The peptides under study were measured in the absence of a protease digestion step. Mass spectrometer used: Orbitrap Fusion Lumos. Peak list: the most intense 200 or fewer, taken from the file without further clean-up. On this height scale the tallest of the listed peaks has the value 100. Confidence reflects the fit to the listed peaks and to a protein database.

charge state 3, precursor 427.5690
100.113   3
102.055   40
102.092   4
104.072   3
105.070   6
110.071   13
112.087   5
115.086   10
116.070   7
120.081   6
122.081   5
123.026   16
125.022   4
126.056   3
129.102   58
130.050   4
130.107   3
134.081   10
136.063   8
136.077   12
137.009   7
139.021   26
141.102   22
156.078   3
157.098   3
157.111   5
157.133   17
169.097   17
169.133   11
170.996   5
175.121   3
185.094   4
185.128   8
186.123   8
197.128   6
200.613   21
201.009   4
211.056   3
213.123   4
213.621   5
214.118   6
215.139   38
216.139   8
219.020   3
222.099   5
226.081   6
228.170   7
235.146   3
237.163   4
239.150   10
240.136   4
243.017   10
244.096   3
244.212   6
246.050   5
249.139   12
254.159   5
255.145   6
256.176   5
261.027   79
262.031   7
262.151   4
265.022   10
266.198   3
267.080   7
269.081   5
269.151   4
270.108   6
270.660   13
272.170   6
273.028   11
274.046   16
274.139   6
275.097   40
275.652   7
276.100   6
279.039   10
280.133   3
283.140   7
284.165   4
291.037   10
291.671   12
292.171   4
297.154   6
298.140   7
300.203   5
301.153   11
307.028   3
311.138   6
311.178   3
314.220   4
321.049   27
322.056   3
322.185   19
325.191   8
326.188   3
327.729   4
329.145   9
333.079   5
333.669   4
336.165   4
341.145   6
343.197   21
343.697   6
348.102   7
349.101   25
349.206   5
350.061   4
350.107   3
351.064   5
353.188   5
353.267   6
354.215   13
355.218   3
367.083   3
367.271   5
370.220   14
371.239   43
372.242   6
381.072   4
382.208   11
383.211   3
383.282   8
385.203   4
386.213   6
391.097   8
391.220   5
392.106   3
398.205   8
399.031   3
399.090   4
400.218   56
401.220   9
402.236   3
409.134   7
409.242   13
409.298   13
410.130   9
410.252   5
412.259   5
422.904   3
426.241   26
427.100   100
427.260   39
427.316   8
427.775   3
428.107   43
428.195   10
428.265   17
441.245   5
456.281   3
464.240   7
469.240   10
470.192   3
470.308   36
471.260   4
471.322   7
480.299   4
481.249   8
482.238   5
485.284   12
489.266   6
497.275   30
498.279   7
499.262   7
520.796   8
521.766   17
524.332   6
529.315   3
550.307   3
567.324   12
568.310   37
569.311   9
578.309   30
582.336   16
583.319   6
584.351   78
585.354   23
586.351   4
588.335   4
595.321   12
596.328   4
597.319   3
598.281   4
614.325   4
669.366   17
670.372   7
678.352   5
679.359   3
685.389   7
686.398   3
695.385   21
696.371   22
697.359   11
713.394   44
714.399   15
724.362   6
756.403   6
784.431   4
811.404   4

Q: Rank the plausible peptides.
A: {"VKGDPAENVRPV": 0.98}

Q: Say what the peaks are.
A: 215.14 y2+, 371.24 y3+, 186.12 y3++, 470.31 y4+, 584.35 y5+, 713.39 y6+, 784.43 y7+, 441.25 y8++, 228.17 b2+, 400.22 b4+, 200.61 b4++, 497.28 b5+, 249.14 b5++, 568.31 b6+, 197.13 y2-H2O+, 354.22 y3-NH3+, 567.32 y5-NH3+, 284.17 y5-NH3++, 695.39 y6-H2O+, 696.37 y6-NH3+, 382.21 b4-H2O+, 240.14 b5-H2O++, 275.65 b6-H2O++, 270.11 internal GDP, 298.14 internal PAE, 301.15 internal KGD, 341.15 internal GDPA, 370.22 internal NVR, 398.21 internal KGDP, 499.26 internal ENVR, 102.06 Imm-E, 112.09 Imm-R-NH3, 355.22 y3-NH3+ 13C, 372.24 y3+ 13C, 383.21 b4-H2O+ 13C, 401.22 b4+ 13C, 498.28 b5+ 13C, 569.31 b6+ 13C, 585.35 y5+ 13C, 714.40 y6+ 13C

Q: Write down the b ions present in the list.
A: b2, b4, b5 and b6.

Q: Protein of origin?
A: Dormancy-associated protein 2-like isoform X1 (LOC103515838, A0A1S3DC73), residues 24 to 35.

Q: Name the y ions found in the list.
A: y2, y3, y4, y5, y6, y7 and y8.